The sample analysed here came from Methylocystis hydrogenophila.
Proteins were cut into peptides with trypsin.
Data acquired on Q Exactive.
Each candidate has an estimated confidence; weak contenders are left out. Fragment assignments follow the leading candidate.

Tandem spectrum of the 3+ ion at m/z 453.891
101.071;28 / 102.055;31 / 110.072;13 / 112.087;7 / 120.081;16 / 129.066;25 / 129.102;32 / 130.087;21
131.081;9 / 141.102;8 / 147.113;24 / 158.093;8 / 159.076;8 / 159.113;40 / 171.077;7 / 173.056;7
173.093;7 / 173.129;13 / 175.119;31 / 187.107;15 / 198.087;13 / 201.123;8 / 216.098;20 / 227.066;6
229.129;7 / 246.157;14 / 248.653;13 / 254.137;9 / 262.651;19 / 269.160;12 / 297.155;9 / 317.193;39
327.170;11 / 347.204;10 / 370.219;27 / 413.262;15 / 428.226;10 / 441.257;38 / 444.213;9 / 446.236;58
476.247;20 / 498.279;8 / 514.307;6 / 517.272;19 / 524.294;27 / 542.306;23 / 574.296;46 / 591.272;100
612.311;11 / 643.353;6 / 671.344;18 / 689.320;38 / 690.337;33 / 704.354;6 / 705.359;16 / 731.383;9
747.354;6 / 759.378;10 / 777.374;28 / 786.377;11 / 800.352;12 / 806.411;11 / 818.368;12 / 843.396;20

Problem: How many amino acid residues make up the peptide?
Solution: It contains 13 residues.

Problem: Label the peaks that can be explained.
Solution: 175.12 y1 | 246.16 y2 | 317.19 y3 | 446.24 y4 | 517.27 y5 | 574.30 y6 | 689.32 y7 | 818.37 y8 | 370.22 b3 | 441.26 b4 | 542.31 b5 | 671.34 b6 | 786.38 b7 | 843.40 b8 | 158.09 y1-NH3 | 229.13 y2-NH3 | 428.23 y4-H2O | 800.35 y8-H2O | 120.08 b2-NH3(2+) | 524.29 b5-H2O | 262.65 b5-H2O(2+) | 327.17 b6-H2O(2+) | 413.26 a4 | 514.31 a5 | 643.35 a6 | 101.07 internal GA-CO | 129.07 internal GA | 173.06 internal DG | 173.09 internal AT | 102.06 imm(E) | 112.09 imm(R-NH3)

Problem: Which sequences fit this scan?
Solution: RVNATEDGAEAAR
Confidence in the match: 0.99

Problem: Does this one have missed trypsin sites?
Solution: missed=1; after R1.

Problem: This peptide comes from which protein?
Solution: Magnesium transporter MgtE (mgtE, A0ABX6EG09, Methylocystis rosea), residues 229 to 241.

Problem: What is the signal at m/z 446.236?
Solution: m/z 446.236 is identified as y4, representing the last 4 residues (EAAR), charge 1+.